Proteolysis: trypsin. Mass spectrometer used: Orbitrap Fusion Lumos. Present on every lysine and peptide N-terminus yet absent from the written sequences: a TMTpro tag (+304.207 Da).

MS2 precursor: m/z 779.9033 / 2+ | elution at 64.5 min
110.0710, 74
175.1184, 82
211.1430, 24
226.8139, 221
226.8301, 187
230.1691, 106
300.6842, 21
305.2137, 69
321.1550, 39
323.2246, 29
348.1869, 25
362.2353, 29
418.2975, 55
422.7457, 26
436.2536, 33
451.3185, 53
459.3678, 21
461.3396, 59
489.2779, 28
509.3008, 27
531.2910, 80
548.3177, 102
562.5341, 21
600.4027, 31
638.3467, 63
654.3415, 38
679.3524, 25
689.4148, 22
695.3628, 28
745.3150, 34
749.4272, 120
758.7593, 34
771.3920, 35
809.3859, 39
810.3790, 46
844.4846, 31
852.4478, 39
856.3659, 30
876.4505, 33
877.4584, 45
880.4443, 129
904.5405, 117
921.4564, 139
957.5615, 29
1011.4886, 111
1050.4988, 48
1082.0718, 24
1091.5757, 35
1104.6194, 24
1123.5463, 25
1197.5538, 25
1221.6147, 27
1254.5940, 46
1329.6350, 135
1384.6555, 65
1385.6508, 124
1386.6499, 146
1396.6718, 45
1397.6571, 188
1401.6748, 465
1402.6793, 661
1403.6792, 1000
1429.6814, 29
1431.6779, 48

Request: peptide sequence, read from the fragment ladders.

From precursor m/z 779.9033 and charge 2+, the neutral mass comes to 1557.792 Da.

y series, read from the C-terminus, beginning at water plus a proton (19.018):
y1 175.1184: +156.1006 = R
y? 548.3177: +373.1993 = a gap of unknown composition
y? 679.3524: +131.0347 = M
y? 921.4564: +242.1040 = a gap consistent with N + Q
y? 1050.4988: +129.0424 = E
y? 1197.5538: +147.0550 = F
MH+ minus the last y ion: 361.25 = G with the terminal +304.21

Reading from the N-terminal end, the b series starts at a proton (1.007):
b1 362.2353: +361.2280 = G with the terminal +304.21
b2 509.3008: +147.0655 = F
b3 638.3467: +129.0459 = E
b4 695.3628: +57.0161 = G
b6 880.4443: +185.0815 = a gap consistent with A + N, or G + Q
b7 1011.4886: +131.0443 = M
b9 1221.6147: +210.1261 = a gap consistent with L/I + P
Whole peptide (MH+, less water) minus the last b ion: 319.17 = a gap consistent with R + Y

Between the cleavages of b 1221.6147 and y 175.1184, by the precursor mass: 163.07 = Y

These steps get as far as GFEG<gap 185.0815>M<gap 210.1261>YR, leaving the gaps open.

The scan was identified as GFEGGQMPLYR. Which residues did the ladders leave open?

Gap 185.0815 -> GQ (185.080)
Gap 210.1261 -> PL (210.137)
The whole peptide comes to 1557.793 Da, against 1557.792 measured.

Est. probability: 99%
Annotation:
y1	175.12
y4	548.32
y5	679.35
y8	921.46
y9	1050.50
y10	1197.55
b1	362.24
b2	509.30
b3	638.35
b4	695.36
b6	880.44
b7	1011.49
b9	1221.61
y2-NH3	321.16
y4-NH3	531.29
a6	852.45
parent-NH3^2	771.39
tag ion	305.21